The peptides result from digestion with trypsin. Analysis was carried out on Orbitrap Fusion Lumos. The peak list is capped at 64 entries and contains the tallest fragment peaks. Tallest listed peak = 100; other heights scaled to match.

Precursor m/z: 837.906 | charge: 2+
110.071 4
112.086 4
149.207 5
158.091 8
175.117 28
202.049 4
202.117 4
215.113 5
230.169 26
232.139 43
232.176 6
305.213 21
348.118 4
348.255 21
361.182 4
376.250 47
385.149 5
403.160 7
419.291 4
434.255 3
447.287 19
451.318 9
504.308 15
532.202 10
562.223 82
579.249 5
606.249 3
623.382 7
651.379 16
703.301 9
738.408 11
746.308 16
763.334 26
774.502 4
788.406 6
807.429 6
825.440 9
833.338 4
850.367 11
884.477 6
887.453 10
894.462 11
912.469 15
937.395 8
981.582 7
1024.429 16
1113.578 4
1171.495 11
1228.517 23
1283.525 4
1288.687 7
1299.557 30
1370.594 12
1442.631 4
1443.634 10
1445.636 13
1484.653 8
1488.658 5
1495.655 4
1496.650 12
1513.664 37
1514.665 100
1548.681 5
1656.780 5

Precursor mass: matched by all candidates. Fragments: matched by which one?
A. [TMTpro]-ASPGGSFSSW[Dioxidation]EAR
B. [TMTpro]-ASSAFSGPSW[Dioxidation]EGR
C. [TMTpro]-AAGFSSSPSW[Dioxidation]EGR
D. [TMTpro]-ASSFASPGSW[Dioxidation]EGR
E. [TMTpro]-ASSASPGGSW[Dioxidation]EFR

C - [TMTpro]-AAGFSSSPSW[Dioxidation]EGR.

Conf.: 90%
Peaks accounted for:
ion	m/z
imm(R-NH3)	112.09
y1-NH3	158.09
y1	175.12
y2-NH3	215.11
y2	232.14
cleaved tag	305.21
W[Dioxidation]E internal	348.12
a1	348.26
y3	361.18
b1	376.25
PSW[Dioxidation]-H2O internal	385.15
PSW[Dioxidation] internal	403.16
a2	419.29
b2	447.29
b3	504.31
PSW[Dioxidation]E internal	532.20
y4-NH3	562.22
y4	579.25
y11-NH3++	606.25
a4	623.38
b4	651.38
b5	738.41
y6-NH3	746.31
y6	763.33
b6-H2O	807.43
b6	825.44
y7-NH3	833.34
y7	850.37
a7	884.48
b7-H2O	894.46
b7	912.47
y8	937.40
y9	1024.43
y10	1171.50
y11	1228.52
y12	1299.56